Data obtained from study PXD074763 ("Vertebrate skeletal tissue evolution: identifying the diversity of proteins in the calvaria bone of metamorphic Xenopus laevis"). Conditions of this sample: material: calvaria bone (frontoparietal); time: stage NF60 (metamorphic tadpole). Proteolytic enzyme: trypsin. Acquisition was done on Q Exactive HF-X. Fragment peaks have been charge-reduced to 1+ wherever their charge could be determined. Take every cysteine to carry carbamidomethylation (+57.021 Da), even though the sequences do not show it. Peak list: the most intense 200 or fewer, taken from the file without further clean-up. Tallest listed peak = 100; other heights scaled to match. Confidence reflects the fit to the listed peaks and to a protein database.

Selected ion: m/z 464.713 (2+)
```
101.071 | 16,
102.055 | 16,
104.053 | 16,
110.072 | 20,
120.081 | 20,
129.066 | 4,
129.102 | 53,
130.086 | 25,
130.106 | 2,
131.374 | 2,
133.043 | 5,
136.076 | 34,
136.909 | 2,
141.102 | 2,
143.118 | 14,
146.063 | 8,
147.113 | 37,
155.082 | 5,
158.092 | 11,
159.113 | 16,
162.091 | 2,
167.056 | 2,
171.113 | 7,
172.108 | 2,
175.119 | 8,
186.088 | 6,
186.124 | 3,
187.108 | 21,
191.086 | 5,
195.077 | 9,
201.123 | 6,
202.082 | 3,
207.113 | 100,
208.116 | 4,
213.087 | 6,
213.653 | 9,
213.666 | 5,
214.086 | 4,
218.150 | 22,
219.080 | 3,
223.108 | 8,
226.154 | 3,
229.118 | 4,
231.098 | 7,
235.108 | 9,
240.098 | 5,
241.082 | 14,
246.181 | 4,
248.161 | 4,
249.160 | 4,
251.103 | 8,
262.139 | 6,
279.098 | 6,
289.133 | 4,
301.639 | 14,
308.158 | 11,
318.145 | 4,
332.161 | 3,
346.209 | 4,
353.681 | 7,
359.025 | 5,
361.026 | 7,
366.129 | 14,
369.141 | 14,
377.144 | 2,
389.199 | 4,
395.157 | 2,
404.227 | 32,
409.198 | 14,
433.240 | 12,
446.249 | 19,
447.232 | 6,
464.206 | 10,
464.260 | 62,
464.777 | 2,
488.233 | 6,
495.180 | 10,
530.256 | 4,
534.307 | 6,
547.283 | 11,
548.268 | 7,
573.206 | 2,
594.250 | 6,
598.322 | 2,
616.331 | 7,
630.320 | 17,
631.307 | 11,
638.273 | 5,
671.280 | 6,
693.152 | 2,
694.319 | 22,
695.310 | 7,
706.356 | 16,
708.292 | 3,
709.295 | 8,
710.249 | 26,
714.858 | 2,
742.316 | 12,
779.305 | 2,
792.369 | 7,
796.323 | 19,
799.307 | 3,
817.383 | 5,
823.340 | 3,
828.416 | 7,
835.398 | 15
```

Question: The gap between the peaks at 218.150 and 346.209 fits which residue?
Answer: A residue mass of 128.059, that of glutamine (Q), matches the observed gap of 128.059.

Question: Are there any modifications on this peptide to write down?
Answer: Yes: oxidation on M3.

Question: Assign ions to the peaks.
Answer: 147.113 y(1), 218.150 y(2), 346.209 y(3), 433.240 y(4), 547.283 y(5), 694.319 y(6), 235.108 b(2), 129.102 y(1)-H2O, 130.086 y(1)-NH3, 201.123 y(2)-NH3, 530.256 y(5)-NH3, 630.320 y(6)-CH4SO, 318.145 b(3)-CH4SO, 207.113 a(2), 101.071 immonium Q, 104.053 immonium M, 120.081 immonium F, 130.106 y(1)-H2O isotope, 208.116 a(2) isotope

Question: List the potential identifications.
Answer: {"SFM(ox)NSQAK": "very strong"}

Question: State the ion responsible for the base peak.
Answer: At m/z 207.113 the ion is a(2), which denotes the first 2 residues (SF), charge 1+, minus CO.

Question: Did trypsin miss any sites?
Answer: No, none.

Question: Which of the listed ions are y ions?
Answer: y1, y2, y3, y4, y5 and y6.

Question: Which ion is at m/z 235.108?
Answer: m/z 235.108 corresponds to b(2), i.e. the first 2 residues (SF), charge 1+.